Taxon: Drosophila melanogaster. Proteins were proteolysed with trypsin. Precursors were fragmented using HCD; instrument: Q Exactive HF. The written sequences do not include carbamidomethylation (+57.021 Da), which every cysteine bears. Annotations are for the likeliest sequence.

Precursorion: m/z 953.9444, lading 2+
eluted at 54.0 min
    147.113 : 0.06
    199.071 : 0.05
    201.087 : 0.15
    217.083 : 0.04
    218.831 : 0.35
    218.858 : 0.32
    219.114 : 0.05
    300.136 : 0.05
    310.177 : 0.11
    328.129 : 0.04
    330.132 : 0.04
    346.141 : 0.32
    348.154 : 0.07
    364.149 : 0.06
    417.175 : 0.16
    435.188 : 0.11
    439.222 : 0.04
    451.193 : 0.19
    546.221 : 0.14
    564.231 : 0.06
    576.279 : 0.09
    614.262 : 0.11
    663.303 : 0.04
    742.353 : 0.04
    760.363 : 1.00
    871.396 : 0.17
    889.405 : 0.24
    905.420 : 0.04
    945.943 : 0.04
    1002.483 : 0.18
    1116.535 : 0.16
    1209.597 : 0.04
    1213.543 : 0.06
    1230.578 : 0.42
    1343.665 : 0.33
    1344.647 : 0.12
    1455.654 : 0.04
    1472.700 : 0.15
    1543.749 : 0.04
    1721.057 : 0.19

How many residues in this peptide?
A total of 16 residues.

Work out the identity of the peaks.
y1 147.113; y2 310.177; y3 439.222; y4 576.279; y5 663.303; y6 760.363; y7 889.405; y8 1002.483; y9 1116.535; y10 1230.578; y11 1343.665; y12 1472.700; y13 1543.749; b2 217.083; b3 364.149; b4 435.188; b5 564.231; y6-H2O 742.353; y7-H2O 871.396; y10-NH3 1213.543; b2-H2O 199.071; b3-H2O 346.141; b4-H2O 417.175; b5-H2O 546.221; internal-AE 201.087; internal-FA 219.114; internal-FAE 348.154; internal-EPSH 451.193; internal-PSHEY 614.262

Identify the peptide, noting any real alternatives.
ESFAELNNLEPSHEYK
How sure: firm
Other possibilities: none in contention